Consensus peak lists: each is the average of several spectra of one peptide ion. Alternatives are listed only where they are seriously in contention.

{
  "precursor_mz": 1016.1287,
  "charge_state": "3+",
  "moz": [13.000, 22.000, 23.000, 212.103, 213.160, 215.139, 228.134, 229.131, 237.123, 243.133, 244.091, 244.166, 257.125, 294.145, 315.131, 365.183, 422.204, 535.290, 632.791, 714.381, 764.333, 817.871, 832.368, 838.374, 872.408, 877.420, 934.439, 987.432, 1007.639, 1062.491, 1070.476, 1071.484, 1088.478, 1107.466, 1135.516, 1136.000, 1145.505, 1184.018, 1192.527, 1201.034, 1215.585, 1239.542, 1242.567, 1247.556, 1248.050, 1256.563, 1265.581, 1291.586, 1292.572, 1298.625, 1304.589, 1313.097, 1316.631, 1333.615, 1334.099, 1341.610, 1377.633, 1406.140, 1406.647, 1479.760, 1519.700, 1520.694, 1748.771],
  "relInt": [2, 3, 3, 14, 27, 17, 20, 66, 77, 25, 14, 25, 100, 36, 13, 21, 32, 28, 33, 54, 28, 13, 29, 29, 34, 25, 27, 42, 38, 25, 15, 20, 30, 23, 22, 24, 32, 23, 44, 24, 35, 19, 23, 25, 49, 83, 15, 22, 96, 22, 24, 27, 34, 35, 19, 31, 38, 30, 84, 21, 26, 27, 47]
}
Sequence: LGWSQYHDTGFINNN[+0.9840]GPTHENQLGAGAF
Confidence in the match: low, 55%
Other possibilities: LGWSQYHDTGFIN[+0.9840]NNGPTHENQLGAGAF (very low, 25%); LGWSQYHDTGFINN[+0.9840]NGPTHENQLGAGAF (very low, 15%)
Too few site-determining ions to place the modification firmly.
Protein match: Outer membrane protein A (ompA, P0A910)
Organism: Escherichia coli
Fragment annotation (best match): 228.13 [int. IN] | 237.12 [y(2)] | 244.09 [int. EN] | 257.13 [int. GAGA] | 294.15 [y(3)] | 365.18 [y(4)] | 422.20 [y(5)] | 535.29 [y(6)] | 872.41 [b(7)] | 987.43 [b(8)] | 1070.48 [b(9)-H2O] | 1071.48 [b(9)-H2O 13C] | 1088.48 [b(9)] | 1135.52 [b(20)²⁺] | 1136.00 [b(20)²⁺ 13C] | 1145.51 [b(10)] | 1184.02 [b(21)-NH3²⁺] | 1192.53 [b(21)²⁺] | 1247.56 [b(22)-H2O²⁺] | 1248.05 [b(22)-NH3²⁺] | 1256.56 [b(22)²⁺] | 1292.57 [b(11)] | 1298.63 [y(13)] | 1304.59 [b(23)-NH3²⁺] | 1313.10 [b(23)²⁺] | 1341.61 [b(24)²⁺] | 1519.70 [b(13)] | 1520.69 [b(13) 13C] | 1748.77 [b(15)]

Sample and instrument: This sample is of Escherichia coli origin. Ion dissociation was performed by HCD.